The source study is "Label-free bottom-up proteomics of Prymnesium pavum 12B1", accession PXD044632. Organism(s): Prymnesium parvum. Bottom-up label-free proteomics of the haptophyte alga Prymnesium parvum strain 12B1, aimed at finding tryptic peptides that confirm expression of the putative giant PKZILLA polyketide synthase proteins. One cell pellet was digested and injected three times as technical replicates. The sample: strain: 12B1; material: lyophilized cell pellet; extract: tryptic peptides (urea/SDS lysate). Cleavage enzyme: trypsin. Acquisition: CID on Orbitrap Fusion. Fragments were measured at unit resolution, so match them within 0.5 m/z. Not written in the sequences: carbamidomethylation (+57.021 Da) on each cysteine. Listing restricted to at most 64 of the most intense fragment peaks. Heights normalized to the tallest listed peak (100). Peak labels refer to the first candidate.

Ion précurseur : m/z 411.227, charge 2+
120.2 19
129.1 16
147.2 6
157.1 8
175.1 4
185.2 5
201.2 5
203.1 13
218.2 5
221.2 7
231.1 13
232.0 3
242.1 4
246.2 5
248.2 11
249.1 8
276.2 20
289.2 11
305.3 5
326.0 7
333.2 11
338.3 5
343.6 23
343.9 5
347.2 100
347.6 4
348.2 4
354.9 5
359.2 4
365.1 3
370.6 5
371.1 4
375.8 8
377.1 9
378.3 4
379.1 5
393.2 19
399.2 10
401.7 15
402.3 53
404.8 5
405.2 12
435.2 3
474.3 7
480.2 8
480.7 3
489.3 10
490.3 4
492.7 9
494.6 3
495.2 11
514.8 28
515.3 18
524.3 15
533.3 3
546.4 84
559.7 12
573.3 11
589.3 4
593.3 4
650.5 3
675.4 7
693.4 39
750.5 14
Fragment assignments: imm(F) = 120.2, b2 = 129.1, y1 = 147.2, y2-NH3 = 201.2, y2 = 218.2, a3 = 248.2, b3 = 276.2, y3 = 289.2, b4 = 333.2, y7++ = 347.2, y8++ = 375.8, y5 = 489.3, y5 13C = 490.3, b6-H2O = 515.3, b6 = 533.3, y6 = 546.4, y7 = 693.4, y8 = 750.5
Putative IDs:
- AGFGSIAAK: 99%
Formula: C37H60N10O11
Theoretical neutral mass: 820.4443 Da
Bonds covered: 7 of 8
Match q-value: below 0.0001
Species: Prymnesium parvum
Residues whose order the peaks leave open: S5-I6